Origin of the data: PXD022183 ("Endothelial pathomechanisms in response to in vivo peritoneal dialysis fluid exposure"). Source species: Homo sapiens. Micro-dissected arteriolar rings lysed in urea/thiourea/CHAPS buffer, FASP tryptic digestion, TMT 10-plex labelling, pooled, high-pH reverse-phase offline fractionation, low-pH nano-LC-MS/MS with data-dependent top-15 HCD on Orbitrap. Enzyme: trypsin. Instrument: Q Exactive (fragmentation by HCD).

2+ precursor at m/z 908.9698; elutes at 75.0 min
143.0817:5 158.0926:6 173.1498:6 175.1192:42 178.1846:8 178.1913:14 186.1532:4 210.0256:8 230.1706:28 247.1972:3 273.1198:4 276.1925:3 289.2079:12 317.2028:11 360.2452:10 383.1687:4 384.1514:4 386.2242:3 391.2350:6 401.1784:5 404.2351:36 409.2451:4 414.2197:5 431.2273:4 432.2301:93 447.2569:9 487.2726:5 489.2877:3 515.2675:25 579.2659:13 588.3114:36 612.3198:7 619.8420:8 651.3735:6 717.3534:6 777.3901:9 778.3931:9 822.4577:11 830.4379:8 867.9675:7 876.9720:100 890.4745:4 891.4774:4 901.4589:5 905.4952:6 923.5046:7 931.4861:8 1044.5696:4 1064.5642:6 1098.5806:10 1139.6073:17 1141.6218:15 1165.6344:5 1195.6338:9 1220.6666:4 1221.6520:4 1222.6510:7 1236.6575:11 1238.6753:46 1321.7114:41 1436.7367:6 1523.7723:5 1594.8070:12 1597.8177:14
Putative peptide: [TMT6plex]-SDM[Oxidation]PPLTLEGIQDR (confidence 0.99)
Theoretical neutral mass: 1815.9240 Da; Precursor error: +0.6 ppm; Bonds covered: 10 of 13; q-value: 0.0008; Organism: Homo sapiens; Observed mass: 1815.925 Da; Residues whose order the peaks leave open: G10-D13
Fragment annotation:
143.0817 5 n/a
158.0926 6 y1-NH3
173.1498 6 n/a
175.1192 42 y1
178.1846 8 n/a
178.1913 14 n/a
186.1532 4 n/a
210.0256 8 n/a
230.1706 28 tag ion
247.1972 3 n/a
273.1198 4 y2-NH3
276.1925 3 n/a
289.2079 12 a1
317.2028 11 b1
360.2452 10 n/a
383.1687 4 n/a
384.1514 4 n/a
386.2242 3 n/a
391.2350 6 n/a
401.1784 5 y3-NH3
404.2351 36 a2
409.2451 4 int PPLT
414.2197 5 b2-H2O
431.2273 4 n/a
432.2301 93 b2
447.2569 9 n/a
487.2726 5 n/a
489.2877 3 n/a
515.2675 25 b3-CH4SO
579.2659 13 b3
588.3114 36 y5
612.3198 7 b4-CH4SO
619.8420 8 y11²⁺
651.3735 6 int PPLTLE
717.3534 6 y6
777.3901 9 n/a
778.3931 9 n/a
822.4577 11 b6-CH4SO
830.4379 8 y7
867.9675 7 n/a
876.9720 100 p-CH4SO²⁺
890.4745 4 n/a
891.4774 4 n/a
901.4589 5 n/a
905.4952 6 n/a
923.5046 7 b7-CH4SO
931.4861 8 y8
1044.5696 4 y9
1064.5642 6 n/a
1098.5806 10 n/a
1139.6073 17 n/a
1141.6218 15 y10
1165.6344 5 b9-CH4SO
1195.6338 9 n/a
1220.6666 4 y11-H2O
1221.6520 4 y11-NH3
1222.6510 7 b10-CH4SO
1236.6575 11 n/a
1238.6753 46 y11
1321.7114 41 y12-CH4SO
1436.7367 6 y13-CH4SO
1523.7723 5 n/a
1594.8070 12 n/a
1597.8177 14 n/a